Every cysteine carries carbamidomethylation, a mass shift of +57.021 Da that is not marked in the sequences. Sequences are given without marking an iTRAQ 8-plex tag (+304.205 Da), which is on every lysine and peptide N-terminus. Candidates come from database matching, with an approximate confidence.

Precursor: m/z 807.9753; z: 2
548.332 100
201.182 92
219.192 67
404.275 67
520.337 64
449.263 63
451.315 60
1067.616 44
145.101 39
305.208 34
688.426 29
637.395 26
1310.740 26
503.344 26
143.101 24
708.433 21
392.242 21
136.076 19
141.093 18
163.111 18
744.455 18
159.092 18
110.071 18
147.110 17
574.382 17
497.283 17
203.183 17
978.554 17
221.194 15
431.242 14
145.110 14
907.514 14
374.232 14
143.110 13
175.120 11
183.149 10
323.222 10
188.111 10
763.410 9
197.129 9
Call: SGVPVYAWK (very high)
Molecular formula: C63[13C]14H119N17[15N]2O18; Theoretical neutral mass: 1613.9391 Da; Mass error: -1.9 ppm; Share of listed intensity explained: 43%; Order taken from the database: P4-V5
Peak annotations:
| m/z | ion |
|---|---|
| 451.315 | y1 |
| 637.395 | y2 |
| 708.433 | y3 |
| 1067.616 | y6 |
| 392.242 | b1 |
| 449.263 | b2 |
| 548.332 | b3 |
| 744.455 | b5 |
| 907.514 | b6 |
| 978.554 | b7 |
| 520.337 | a3 |
| 197.129 | VP internal |
| 136.076 | imm. Y |
| 159.092 | imm. W |

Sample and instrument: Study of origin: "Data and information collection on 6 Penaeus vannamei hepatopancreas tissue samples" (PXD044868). Species of origin: Penaeus vannamei. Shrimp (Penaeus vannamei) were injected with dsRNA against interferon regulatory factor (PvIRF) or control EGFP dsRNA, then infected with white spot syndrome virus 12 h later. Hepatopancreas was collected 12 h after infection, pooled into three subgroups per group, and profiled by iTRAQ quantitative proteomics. Recorded for this sample: material: hepatopancreas; treatment: white spot syndrome virus infection; time: 12 h post infection. The protease used was trypsin. The mass spectrometer was Q Exactive HF.